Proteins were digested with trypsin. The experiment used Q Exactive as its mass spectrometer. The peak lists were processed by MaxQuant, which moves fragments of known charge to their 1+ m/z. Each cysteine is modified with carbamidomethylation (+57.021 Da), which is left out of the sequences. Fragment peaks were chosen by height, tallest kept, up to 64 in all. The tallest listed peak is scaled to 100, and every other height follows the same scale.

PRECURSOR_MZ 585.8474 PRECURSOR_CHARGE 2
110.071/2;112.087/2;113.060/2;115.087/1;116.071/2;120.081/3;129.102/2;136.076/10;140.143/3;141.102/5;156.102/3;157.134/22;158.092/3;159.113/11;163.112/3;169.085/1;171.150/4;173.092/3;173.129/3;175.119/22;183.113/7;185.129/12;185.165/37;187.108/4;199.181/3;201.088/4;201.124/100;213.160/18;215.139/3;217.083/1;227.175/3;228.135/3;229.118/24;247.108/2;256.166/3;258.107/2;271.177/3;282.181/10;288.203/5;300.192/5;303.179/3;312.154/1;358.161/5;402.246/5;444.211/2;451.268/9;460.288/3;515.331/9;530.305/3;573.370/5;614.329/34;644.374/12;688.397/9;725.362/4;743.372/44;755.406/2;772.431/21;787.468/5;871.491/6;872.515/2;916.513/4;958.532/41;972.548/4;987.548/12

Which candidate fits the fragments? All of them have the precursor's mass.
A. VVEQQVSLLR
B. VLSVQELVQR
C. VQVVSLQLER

Select B (VLSVQELVQR). Matched b and y ions per candidate: 3 for A, 9 for B and 2 for C.

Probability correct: 0.99
Fragment ions:
| m/z | ion |
|---|---|
| 175.12 | y1 |
| 303.18 | y2 |
| 402.25 | y3 |
| 515.33 | y4 |
| 644.37 | y5 |
| 772.43 | y6 |
| 958.53 | y8 |
| 213.16 | b2 |
| 300.19 | b3 |
| 158.09 | y1-NH3 |
| 755.41 | y6-NH3 |
| 282.18 | b3-H2O |
| 185.17 | a2 |
| 444.21 | internal SVQE |
| 112.09 | R-NH3 immonium |